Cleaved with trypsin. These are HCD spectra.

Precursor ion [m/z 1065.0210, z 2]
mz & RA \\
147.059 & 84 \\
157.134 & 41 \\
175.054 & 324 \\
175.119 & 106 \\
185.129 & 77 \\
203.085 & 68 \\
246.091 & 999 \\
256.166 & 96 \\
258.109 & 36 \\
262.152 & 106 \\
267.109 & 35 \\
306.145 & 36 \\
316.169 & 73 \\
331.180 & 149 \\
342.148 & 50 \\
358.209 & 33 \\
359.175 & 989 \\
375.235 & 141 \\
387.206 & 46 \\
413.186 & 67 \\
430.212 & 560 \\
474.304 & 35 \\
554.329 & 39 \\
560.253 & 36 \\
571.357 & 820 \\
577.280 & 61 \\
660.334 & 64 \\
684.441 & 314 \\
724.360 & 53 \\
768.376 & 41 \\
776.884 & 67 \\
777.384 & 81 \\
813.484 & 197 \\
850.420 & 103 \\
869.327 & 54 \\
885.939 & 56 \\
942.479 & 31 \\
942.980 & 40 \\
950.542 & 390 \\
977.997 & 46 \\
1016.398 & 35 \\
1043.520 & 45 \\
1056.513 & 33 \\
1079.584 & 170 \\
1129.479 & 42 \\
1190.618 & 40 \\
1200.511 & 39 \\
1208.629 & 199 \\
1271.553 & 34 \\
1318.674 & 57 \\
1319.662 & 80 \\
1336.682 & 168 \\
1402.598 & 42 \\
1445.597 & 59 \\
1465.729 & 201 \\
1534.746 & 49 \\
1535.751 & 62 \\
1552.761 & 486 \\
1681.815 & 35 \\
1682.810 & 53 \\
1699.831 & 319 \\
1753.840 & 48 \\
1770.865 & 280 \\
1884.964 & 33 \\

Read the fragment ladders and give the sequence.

In neutral form, the 2+ precursor at m/z 1065.0210 has a mass of 2128.027 Da.

y ions read from the C-terminal end; the starting point is water plus a proton (19.018):
y1 175.119: +156.101 = R
y2 262.152: +87.033 = S
y3 375.235: +113.083 = L/I
y4 474.304: +99.069 = V
y5 571.357: +97.053 = P
y6 684.441: +113.084 = L/I
y7 813.484: +129.043 = E
y8 950.542: +137.058 = H
y9 1079.584: +129.042 = E
y10 1208.629: +129.045 = E
y11 1336.682: +128.053 = Q
y12 1465.729: +129.047 = E
y13 1552.761: +87.032 = S
y14 1699.831: +147.070 = F
y15 1770.865: +71.034 = A
From the final y ion to the full peptide (MH+): 358.17 = residues left unassigned

b series from the N-terminal end, starting value H+ (1.007):
b ion 175.054: +174.047 = tentatively S + S
b ion 246.091: +71.037 = A
b ion 359.175: +113.084 = L/I
b ion 430.212: +71.037 = A
b ion 577.280: +147.068 = F
b ion 1445.597: +868.317 = residues left unassigned

Result: [174.047]ALAFSEQEEHELPVLSR, incomplete where a mass is shown. L stands for leucine or isoleucine, which have the same mass.

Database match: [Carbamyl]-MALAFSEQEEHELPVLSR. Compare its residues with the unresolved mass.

The gap of 174.047 is [Carbamyl]-M, calculated 174.046.
Its calculated mass is 2128.026 Da, and the precursor gives 2128.027.

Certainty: 0.99
Peak labels:
b(2)	246.091
b(3)	359.175
y(5)	571.357
b(4)	430.212
y(13)	1552.761
y(8)	950.542
b(1)	175.054
y(14)	1699.831
y(6)	684.441
y(15)	1770.865
y(12)	1465.729
y(10)	1208.629
y(7)	813.484
y(9)	1079.584
y(11)	1336.682
a(3)	331.180
y(3)	375.235
y(1)	175.119
y(2)	262.152
y(14) 2+	850.420
internal-ALA	256.166
a(1)	147.059
y(13) 2+ isotope	777.384
y(11)-NH3	1319.662
internal-AL	185.129
y(13) 2+	776.884
y(11)-NH3 2+	660.334
y(13)-H2O isotope	1535.751
b(5)	577.280
b(12)	1445.597
y(11)-H2O	1318.674
y(15) 2+	885.939
y(14)-NH3	1682.810
y(12)-H2O 2+	724.360
y(13)-H2O	1534.746
y(15)-NH3	1753.840
y(17) 2+	977.997
y(13)-NH3 2+	768.376
internal-AL-CO	157.134
y(16) 2+ isotope	942.980
y(10)-H2O	1190.618
y(5)-NH3	554.329
internal-EQ	258.109
internal-AFS	306.145
y(4)	474.304
internal-EH	267.109
y(14)-H2O	1681.815
y(3)-NH3	358.209
prec-NH3 2+	1056.513
y(16) 2+	942.479